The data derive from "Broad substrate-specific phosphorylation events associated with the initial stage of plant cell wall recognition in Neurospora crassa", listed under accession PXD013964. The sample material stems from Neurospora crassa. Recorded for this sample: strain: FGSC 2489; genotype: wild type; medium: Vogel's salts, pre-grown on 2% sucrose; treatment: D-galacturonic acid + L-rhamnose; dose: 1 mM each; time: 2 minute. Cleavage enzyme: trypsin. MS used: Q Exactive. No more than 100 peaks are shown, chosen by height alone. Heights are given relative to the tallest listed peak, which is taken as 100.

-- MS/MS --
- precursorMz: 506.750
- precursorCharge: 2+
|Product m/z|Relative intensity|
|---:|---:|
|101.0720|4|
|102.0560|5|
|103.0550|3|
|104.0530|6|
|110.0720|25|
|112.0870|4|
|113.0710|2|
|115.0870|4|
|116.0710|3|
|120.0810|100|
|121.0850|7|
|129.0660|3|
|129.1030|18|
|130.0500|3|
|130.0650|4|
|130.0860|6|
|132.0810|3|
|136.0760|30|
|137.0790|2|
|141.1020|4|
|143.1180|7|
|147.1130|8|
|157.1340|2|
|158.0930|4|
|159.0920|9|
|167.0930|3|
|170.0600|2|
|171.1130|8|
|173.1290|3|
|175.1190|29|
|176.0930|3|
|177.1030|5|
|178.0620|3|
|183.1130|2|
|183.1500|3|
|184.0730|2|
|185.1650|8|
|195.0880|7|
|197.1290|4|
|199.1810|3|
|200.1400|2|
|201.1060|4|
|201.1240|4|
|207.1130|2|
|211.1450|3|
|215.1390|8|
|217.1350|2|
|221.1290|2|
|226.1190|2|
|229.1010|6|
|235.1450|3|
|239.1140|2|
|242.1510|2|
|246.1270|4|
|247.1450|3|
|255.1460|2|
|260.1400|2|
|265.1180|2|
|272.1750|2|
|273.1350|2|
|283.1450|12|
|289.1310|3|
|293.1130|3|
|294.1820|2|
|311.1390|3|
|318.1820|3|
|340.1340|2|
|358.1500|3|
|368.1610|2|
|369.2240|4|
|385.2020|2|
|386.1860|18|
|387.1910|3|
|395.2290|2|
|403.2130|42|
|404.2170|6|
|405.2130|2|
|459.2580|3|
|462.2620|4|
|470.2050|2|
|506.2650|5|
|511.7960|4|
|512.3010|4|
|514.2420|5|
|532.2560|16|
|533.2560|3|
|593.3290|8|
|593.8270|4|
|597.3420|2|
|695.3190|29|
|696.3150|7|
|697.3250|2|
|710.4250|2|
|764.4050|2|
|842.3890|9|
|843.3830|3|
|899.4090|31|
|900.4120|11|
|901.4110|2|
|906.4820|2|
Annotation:
- y1 +R, 175.12
- y3 +PM, 403.21
- y4 +E, 532.26
- y5 +Y, 695.32
- y6 +F, 842.39
- y7 +G, 899.41
- b2 +LG, 171.11
- b3 +F, 318.18
- y1-NH3, 158.09
- y2-NH3, 289.13
- y3-H2O, 385.20
- y3-NH3, 386.19
- y4-H2O, 514.24
- a2, 143.12
- PM-CO internal, 201.11
- PM internal, 229.10
- YE-CO internal, 265.12
- FY-CO internal, 283.15
- YE internal, 293.11
- FY internal, 311.14
- GFY internal, 368.16
- immonium E, 102.06
- immonium M, 104.05
- immonium R-NH3, 112.09
- immonium F, 120.08
- immonium Y, 136.08
- immonium F isotope, 121.09
- immonium Y isotope, 137.08
- y3-NH3 isotope, 387.19
- y3 isotope, 404.22
- y4 isotope, 533.26
- y7 isotope, 900.41
- y7 2nd isotope, 901.41
Candidates:
- LGFYEPMR, 0.99
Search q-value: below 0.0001; From protein: Mitochondrial oxaloacetate transporter (NCU07884, Q7SB09); Protein positions: 86-93; Taxon: Neurospora crassa; Residues the ladder does not order: P6-M7